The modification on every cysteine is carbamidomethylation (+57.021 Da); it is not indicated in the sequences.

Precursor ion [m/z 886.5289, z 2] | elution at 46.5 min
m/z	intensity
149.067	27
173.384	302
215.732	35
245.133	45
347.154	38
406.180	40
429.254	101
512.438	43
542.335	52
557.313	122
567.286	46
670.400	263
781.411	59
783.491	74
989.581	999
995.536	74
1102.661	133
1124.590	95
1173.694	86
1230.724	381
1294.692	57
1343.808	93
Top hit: IMLALGAIPAASVIYLR [0.90]
Monoisotopic mass: 1771.0430 Da; Cleavages seen: 6 of 16; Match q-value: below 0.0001; Precursor neutral mass: 1771.043 Da; Stretches of unproven order: I1-M2, L3-A4, P9-R17
Assigned peaks: {"b2": 245.133, "b4": 429.254, "b5": 542.335, "b7": 670.400, "b8": 783.491, "y9": 989.581, "y10": 1102.661, "y11": 1173.694, "y12": 1230.724, "y13": 1343.808}

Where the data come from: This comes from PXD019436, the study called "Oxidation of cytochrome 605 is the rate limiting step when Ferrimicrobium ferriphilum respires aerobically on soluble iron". This sample is of Ferrimicrobium acidiphilum DSM 19497 origin. The sample: strain: DSM 19497; material: cells. The protease here was trypsin. For these measurements the instrument was Orbitrap Fusion and fragmentation was done by HCD.